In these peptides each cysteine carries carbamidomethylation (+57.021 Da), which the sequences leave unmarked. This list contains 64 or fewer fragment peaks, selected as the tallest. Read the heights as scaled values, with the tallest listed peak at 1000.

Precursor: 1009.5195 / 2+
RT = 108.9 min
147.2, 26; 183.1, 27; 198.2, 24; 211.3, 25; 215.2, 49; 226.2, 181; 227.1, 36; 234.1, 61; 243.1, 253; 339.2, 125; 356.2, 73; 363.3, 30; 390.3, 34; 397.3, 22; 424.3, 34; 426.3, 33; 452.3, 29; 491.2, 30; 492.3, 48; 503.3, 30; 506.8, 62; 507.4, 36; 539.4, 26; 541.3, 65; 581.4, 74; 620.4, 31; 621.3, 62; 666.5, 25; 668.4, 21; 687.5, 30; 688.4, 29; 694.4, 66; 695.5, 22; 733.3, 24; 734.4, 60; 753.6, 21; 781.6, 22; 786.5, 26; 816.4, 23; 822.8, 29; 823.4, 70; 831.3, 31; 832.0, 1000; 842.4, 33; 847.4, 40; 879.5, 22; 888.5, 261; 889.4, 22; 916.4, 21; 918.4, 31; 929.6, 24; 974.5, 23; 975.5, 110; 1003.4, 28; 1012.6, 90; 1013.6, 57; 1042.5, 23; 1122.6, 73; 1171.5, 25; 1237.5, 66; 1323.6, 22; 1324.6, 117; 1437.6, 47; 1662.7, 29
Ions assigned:
| m/z | ion |
|---|---|
| 147.2 | y1 |
| 215.2 | a2 |
| 226.2 | b2-17 |
| 234.1 | y2 |
| 243.1 | b2 |
| 339.2 | b3-17 |
| 356.2 | b3 |
| 363.3 | y3 |
| 492.3 | y4 |
| 581.4 | b5 |
| 621.3 | y5 |
| 666.5 | a6 |
| 694.4 | b6 |
| 695.5 | b6 iso1 |
| 734.4 | y6 |
| 753.6 | a7 |
| 781.6 | b7 |
| 832.0 | y15^2+ |
| 847.4 | y7 |
| 879.5 | b8-17 |
| 888.5 | y16^2+ |
| 918.4 | y8 |
| 975.5 | y9 |
| 1122.6 | y10 |
| 1171.5 | b11 |
| 1237.5 | y11 |
| 1324.6 | y12 |
| 1437.6 | y13 |
Plausible peptides:
- LELPQLSDFGALLEEQ(deam)SK, probability 98%
Modifications: deamidation on Q16; Theoretical neutral mass: 2017.0256 Da; Order taken from the database: L1-E2, P4-Q5

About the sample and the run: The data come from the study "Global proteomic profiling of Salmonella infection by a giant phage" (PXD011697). The sample: organism: Salmonella enterica serovar Typhimurium; material: cells; medium: M9CA medium with glucose. Proteolytic enzyme: trypsin. Instrument of acquisition: Orbitrap Fusion Lumos. Expect fragment mass errors of up to 0.5 m/z.